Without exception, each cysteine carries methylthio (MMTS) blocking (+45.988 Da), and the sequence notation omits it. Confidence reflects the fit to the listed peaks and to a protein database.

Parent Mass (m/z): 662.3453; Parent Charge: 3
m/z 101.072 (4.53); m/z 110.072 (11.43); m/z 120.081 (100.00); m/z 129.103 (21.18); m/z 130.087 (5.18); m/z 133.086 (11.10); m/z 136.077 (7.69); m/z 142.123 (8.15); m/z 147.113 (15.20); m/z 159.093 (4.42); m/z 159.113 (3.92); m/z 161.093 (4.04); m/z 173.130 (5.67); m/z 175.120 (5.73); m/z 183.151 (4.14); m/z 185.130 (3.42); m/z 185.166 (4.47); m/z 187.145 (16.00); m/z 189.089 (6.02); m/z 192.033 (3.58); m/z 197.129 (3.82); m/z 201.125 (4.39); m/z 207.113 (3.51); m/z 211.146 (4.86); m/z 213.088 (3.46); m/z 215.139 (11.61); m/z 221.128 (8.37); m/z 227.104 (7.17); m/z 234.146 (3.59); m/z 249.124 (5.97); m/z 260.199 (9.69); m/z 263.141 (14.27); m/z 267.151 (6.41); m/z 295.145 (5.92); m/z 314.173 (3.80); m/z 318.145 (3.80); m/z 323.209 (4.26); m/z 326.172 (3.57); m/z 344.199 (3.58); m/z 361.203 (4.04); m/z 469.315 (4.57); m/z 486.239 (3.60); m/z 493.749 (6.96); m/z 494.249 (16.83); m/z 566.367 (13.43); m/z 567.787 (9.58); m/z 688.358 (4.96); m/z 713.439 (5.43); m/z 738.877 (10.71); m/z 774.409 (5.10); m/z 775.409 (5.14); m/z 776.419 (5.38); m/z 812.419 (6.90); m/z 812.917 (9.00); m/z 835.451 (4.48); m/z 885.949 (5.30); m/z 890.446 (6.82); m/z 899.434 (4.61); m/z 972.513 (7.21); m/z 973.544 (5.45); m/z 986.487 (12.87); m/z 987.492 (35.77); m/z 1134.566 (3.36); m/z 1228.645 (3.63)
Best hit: LTFFTFQQHEFEAVIK
Reliability: 0.99
Modified residues: none
Precursor mass error: +2.3 ppm
Share of listed intensity explained: 46%
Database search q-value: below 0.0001
Species: Saccharomyces cerevisiae
Order not shown by the fragments: L1-T2, E10-V14
Assignments: 147.113 is y_1; 260.199 is y_2; 835.451 is y_7; 972.513 is y_8; 1228.645 is y_10; 688.358 is y_11^2; 738.877 is y_12^2; 812.419 is y_13^2; 885.949 is y_14^2; 215.139 is b_2; 129.103 is y_1-H2O; 130.087 is y_1-NH3; 197.129 is b_2-H2O; 344.199 is b_3-H2O; 187.145 is a_2; 101.072 is immonium Q; 110.072 is immonium H; 120.081 is immonium F; 812.917 is y_13^2 iso1

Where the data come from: Sample source (organism): Saccharomyces cerevisiae. enzyme=trypsin.